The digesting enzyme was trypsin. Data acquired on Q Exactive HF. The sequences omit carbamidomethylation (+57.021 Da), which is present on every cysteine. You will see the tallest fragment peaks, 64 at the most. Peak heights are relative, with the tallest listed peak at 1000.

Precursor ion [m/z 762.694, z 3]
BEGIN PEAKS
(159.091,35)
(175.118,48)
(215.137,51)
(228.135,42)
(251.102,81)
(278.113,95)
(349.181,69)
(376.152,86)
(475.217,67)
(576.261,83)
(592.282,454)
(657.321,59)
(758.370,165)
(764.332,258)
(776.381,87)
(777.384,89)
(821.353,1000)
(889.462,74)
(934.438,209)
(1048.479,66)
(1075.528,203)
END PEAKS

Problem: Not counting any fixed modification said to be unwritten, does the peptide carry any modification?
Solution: No, none to report.

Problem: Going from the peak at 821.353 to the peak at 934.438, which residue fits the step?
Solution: The residue mass of leucine or isoleucine (L/I) is 113.084, which matches the gap of 113.085.

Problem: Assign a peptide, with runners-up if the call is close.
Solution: {"TPYDVSLIADYNIGGDGWSSR": 0.99}

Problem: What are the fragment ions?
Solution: 159.091 Imm-W, 175.118 y1, 228.135 NI internal, 278.113 YN internal, 349.181 y3, 376.152 PYD internal, 475.217 PYDV internal, 576.261 b5, 592.282 y5, 758.370 b7-H2O, 764.332 y7, 776.381 b7, 821.353 y8, 889.462 b8, 934.438 y9, 1048.479 y10, 1075.528 b10

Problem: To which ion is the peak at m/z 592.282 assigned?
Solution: m/z 592.282 is y5: the last 5 residues (GWSSR), charge 1+.

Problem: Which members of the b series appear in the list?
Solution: b5, b7, b8 and b10.

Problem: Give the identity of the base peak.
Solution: The peak at m/z 821.353 comes from y8, that is, the last 8 residues (GGDGWSSR), charge 1+.